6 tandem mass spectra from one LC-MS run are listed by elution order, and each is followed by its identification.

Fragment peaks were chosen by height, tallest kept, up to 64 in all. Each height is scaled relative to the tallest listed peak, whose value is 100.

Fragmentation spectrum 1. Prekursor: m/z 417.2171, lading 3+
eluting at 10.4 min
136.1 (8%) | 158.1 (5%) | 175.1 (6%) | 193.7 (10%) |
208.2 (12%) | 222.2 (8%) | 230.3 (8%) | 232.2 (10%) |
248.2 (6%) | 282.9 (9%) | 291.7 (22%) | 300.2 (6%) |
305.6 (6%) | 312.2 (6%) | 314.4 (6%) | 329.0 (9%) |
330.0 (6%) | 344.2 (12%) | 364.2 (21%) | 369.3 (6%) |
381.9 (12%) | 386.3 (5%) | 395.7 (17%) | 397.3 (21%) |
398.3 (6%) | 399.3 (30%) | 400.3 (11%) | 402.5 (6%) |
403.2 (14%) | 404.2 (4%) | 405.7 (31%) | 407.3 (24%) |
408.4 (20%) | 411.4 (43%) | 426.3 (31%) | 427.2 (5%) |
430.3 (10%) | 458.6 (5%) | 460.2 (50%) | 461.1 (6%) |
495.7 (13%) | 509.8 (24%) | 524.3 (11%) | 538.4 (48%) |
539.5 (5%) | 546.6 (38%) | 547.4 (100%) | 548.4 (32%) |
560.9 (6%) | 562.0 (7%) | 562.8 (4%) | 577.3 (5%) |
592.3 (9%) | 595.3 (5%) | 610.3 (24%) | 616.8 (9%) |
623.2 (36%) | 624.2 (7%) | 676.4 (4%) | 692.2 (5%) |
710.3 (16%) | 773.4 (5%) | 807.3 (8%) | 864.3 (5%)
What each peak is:
175.1: y(1)+
232.2: y(2)+
460.2: y(3)+
623.2: y(4)+
312.2: y(4)++
710.3: y(5)+
807.3: y(6)+
864.3: y(7)+
386.3: b(1)+
193.7: b(1)++
314.4: b(4)++
509.8: b(6)++
538.4: b(7)++
158.1: y(1)-NH3+
426.3: b(2)-NH3+
773.4: b(5)-NH3+
411.4: precursor-H2O+++
136.1: imm(Y)
427.2: b(2)-NH3+ M+1
461.1: y(3)+ M+1
624.2: y(4)+ M+1
Assignment: (+229.16)-RGPSYC(+125.05)GR
Estimated confidence: almost certain, 99%
Intensity explained: 36%; Protein's organism: Mus musculus

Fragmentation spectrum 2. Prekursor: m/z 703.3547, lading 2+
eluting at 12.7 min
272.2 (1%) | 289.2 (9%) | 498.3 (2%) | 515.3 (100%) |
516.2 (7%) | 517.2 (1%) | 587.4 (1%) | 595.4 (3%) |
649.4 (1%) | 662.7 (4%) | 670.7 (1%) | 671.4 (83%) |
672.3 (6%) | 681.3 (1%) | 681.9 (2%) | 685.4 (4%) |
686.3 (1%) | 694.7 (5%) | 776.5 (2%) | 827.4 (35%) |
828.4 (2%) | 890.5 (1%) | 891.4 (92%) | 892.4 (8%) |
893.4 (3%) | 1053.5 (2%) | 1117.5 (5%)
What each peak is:
289.2: y(2)+
515.3: y(4)+
776.5: b(5)+
891.4: b(6)+
1117.5: b(8)+
272.2: y(2)-NH3+
498.3: y(4)-NH3+
516.2: y(4)+ M+1
892.4: b(6)+ M+1
Assignment: (+229.16)-NM(+15.99)TLADPENR
Estimated confidence: highly likely, 90%
Intensity explained: 59%; Protein's organism: Mus musculus

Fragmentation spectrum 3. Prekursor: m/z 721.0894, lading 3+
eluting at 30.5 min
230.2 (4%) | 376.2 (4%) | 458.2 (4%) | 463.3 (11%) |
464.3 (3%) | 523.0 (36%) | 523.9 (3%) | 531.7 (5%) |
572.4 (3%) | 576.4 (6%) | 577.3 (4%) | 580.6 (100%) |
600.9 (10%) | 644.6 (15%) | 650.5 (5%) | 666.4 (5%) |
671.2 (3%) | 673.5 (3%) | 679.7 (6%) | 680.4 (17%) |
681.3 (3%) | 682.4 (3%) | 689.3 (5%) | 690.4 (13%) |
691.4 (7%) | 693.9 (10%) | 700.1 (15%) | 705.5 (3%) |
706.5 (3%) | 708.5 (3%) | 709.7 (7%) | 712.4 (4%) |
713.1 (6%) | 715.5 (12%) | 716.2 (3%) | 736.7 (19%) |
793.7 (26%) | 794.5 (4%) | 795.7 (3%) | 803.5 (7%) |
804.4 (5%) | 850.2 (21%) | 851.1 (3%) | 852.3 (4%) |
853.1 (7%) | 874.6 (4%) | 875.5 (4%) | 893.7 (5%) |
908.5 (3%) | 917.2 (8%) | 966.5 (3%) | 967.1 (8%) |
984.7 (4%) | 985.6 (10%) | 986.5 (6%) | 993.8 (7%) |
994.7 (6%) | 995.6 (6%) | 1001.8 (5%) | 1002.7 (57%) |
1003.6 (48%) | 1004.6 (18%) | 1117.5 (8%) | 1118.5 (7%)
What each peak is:
376.2: y(1)+
463.3: y(2)+
576.4: y(3)+
690.4: y(4)+
803.5: y(5)+
874.6: y(6)+
1002.7: y(7)+
917.2: y(12)++
458.2: b(2)+
572.4: b(3)+
523.0: b(5)++
580.6: b(6)++
644.6: b(7)++
680.4: b(8)++
736.7: b(9)++
793.7: b(10)++
850.2: b(11)++
985.6: y(7)-NH3+
464.3: y(2)+ M+1
691.4: y(4)+ M+1
986.5: y(7)-NH3+ M+1
Assignment: (+229.16)-VENK(+229.16)DDQALNLSK(+229.16)
Estimated confidence: almost certain, 99%
Intensity explained: 57%; Protein's organism: Mus musculus

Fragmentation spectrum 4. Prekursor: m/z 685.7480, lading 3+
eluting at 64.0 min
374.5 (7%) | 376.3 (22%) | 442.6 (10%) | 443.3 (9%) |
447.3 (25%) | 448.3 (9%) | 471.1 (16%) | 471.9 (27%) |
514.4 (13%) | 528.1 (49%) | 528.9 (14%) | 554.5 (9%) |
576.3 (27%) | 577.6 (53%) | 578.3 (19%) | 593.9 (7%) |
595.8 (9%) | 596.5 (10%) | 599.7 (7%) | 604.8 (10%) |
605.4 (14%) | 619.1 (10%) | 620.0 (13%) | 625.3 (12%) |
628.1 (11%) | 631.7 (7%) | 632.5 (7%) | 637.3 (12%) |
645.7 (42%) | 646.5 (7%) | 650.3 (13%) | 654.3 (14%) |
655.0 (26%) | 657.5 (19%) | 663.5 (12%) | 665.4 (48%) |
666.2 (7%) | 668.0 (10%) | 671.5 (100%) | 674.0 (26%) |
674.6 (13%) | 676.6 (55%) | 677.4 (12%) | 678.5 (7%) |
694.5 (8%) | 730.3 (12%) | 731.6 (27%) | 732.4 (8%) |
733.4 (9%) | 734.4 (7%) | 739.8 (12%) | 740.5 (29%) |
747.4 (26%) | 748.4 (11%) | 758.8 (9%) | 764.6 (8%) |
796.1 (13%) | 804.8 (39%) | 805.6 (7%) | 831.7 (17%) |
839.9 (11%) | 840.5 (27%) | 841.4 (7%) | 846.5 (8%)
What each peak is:
376.3: y(1)+
733.4: y(2)+
655.0: y(7)++
747.4: b(5)+
605.4: y(6)++ or b(9)++
846.5: y(3)+ or b(6)+
748.4: b(5)+ M+1
Assignment: (+229.16)-EGIFAVDTM(+15.99)LK(+229.16)K(+229.16)
Estimated confidence: highly likely, 85%
Intensity explained: 10%; Protein's organism: Mus musculus

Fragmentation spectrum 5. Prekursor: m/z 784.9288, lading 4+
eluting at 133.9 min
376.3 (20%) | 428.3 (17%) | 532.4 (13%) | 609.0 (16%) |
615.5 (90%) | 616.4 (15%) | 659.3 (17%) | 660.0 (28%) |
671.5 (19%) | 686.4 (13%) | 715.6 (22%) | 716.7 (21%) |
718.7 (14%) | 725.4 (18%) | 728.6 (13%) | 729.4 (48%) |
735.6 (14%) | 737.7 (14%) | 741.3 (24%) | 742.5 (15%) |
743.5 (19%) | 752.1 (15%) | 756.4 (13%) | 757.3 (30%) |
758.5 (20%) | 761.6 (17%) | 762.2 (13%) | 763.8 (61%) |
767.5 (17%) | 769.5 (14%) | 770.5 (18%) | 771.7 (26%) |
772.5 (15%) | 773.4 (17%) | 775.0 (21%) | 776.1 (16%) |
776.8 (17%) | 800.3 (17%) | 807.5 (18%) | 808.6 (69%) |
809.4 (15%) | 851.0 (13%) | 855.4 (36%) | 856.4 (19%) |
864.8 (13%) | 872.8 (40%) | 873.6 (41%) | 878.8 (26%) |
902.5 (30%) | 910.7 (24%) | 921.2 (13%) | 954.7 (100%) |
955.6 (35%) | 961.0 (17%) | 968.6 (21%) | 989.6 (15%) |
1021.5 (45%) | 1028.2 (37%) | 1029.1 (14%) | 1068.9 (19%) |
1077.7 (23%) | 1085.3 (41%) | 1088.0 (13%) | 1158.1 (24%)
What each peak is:
376.3: y(1)+
609.0: y(10)++
808.6: y(14)++
872.8: y(15)++
954.7: y(16)++
1028.2: y(17)++
1085.3: y(18)++
671.5: b(5)+
855.4: b(7)+
968.6: b(8)+
910.7: b(15)++
961.0: b(16)++
761.6: y(19)+++ or b(12)++
856.4: b(7)+ M+1
Assignment: (+229.16)-VAVDGLALNFYEGQITSFLGHNGAGK(+229.16)
Estimated confidence: highly likely, 90%
Intensity explained: 30%; Protein's organism: Mus musculus

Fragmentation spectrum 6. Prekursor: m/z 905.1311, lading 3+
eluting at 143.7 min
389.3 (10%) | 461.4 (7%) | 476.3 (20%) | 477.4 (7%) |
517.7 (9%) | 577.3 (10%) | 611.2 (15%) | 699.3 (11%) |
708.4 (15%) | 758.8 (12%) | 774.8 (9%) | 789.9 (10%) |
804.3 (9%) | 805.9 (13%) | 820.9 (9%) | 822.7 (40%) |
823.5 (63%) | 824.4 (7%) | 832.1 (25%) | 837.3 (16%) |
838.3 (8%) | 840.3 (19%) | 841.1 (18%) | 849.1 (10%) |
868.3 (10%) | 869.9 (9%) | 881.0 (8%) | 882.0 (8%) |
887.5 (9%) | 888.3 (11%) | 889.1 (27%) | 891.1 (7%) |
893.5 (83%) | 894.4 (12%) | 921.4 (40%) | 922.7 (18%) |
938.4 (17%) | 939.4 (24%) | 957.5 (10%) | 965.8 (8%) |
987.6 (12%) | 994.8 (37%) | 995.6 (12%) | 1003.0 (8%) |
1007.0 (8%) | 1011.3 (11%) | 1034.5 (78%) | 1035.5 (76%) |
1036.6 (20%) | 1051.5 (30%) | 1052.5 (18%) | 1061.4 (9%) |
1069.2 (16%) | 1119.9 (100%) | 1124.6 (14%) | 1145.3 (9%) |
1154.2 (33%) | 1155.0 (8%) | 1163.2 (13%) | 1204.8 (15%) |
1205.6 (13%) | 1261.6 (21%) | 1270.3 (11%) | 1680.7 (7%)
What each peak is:
389.3: y(3)+
476.3: y(4)+
577.3: y(5)+
708.4: y(6)+
837.3: y(7)+
938.4: y(8)+
1051.5: y(9)+
840.3: y(15)++
921.4: b(6)+
461.4: b(6)++
1034.5: b(7)+
832.1: b(13)++
939.4: b(15)++
1069.2: b(17)++
1119.9: b(18)++
1163.2: b(19)++
1270.3: b(21)++
994.8: b(16)-H2O++
1154.2: b(19)-H2O++
893.5: a(6)+
477.4: y(4)+ M+1
838.3: y(7)+ M+1
1052.5: y(9)+ M+1
Assignment: (+229.16)-GQFEMVIPTEDSVITEMTSTLR
Estimated confidence: highly likely, 90%
Intensity explained: 51%; Protein's organism: Mus musculus

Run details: Taxonomy: Mus musculus. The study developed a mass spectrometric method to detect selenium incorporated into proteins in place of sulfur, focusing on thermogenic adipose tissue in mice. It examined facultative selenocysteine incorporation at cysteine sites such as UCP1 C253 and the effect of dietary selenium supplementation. Peptides were generated by digestion with trypsin. Spectra from LTQ Orbitrap Velos, fragmentation method CID. Fragment masses are of low resolution, good to about 0.5 m/z.